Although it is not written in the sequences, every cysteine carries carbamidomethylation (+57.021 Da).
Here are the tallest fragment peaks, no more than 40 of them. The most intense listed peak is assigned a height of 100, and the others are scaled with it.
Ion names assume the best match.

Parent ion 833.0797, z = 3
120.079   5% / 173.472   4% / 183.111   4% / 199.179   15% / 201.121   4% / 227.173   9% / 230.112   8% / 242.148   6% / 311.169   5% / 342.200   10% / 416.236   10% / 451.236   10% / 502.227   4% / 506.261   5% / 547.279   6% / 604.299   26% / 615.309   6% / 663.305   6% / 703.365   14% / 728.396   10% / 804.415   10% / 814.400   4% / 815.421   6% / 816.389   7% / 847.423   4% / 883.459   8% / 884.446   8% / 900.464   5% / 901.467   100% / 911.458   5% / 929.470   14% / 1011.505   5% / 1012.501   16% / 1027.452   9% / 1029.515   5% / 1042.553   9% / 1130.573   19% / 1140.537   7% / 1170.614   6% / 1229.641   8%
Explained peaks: y3 +NFK(+8.01) at 416.236; y4 +M at 547.279; y5 +G at 604.299; y6 +V at 703.365; y7 +T at 804.415; y8 +P at 901.467; y8++ at 451.236; y9 +Q at 1029.515; y10 +T at 1130.573; y11 +V at 1229.641; b2 +LL at 227.173; b3 +D at 342.200; b9 at 1027.452; b10 +L at 1140.537; y8-H2O at 883.459; y8-NH3 at 884.446; y9-H2O at 1011.505; y9-NH3 at 1012.501; y9-H2O++ at 506.261; b7-H3PO4 at 728.396; b8-H3PO4 at 815.421; b9-H3PO4 at 929.470; b10-H3PO4 at 1042.553; b11-H3PO4 at 1170.614; a2 at 199.179; LS-H2O internal at 183.111; LS internal at 201.121; TQ internal at 230.112; LQ internal at 242.148; imm(F) at 120.079
Best candidate: LLDFGS(+79.97)LSNLQVTQPTVGMNFK(+8.01) [70%] / LLDFGSLS(+79.97)NLQVTQPTVGMNFK(+8.01) [30%]
The fragments leave the site open.
Protein: Small ribosomal subunit protein eS17 (RPS17, P08708) | Protein positions: 108-129 | Observed mass: 2496.217 Da

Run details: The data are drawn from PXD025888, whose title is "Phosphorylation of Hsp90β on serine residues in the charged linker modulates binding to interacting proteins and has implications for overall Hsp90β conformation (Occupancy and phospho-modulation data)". Sample organism: Homo sapiens. Spectra from Orbitrap Fusion.